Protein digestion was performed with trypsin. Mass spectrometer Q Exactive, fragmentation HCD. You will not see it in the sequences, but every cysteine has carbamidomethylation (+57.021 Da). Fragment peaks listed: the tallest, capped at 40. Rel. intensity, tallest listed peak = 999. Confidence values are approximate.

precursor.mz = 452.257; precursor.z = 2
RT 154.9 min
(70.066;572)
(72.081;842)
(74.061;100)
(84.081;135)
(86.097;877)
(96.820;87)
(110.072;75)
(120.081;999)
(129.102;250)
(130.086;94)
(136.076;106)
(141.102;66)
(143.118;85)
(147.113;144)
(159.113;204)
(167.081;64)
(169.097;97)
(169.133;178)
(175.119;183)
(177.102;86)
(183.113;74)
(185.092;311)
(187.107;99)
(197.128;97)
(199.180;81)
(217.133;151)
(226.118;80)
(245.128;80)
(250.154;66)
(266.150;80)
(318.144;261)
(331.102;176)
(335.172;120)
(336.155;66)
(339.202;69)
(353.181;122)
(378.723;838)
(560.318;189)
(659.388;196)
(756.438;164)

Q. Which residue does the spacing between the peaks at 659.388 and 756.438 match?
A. Subtraction gives 97.050, which matches the residue mass of proline (P) (97.053).

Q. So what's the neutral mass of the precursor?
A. It is 902.499 Da, since (m/z − 1.00728) × 2 gives that value.

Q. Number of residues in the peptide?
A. The peptide is 7 residues long.

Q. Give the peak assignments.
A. {"70.066": "imm(P)", "72.081": "imm(V)", "84.081": "imm(K-NH3)", "86.097": "imm(L/I)", "120.081": "imm(F)", "129.102": "y1-H2O", "130.086": "y1-NH3", "147.113": "y1", "169.133": "internal PV-CO", "197.128": "internal PV", "217.133": "a2", "245.128": "b2", "378.723": "y6²⁺", "560.318": "y4", "659.388": "y5", "756.438": "y6"}

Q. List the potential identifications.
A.
#1 FPVNWLK (95%)

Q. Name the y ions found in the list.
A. y1, y4, y5 and y6.

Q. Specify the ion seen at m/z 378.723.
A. m/z 378.723 represents y6²⁺, namely the last 6 residues (PVNWLK), charge 2+.

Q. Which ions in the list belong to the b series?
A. b2.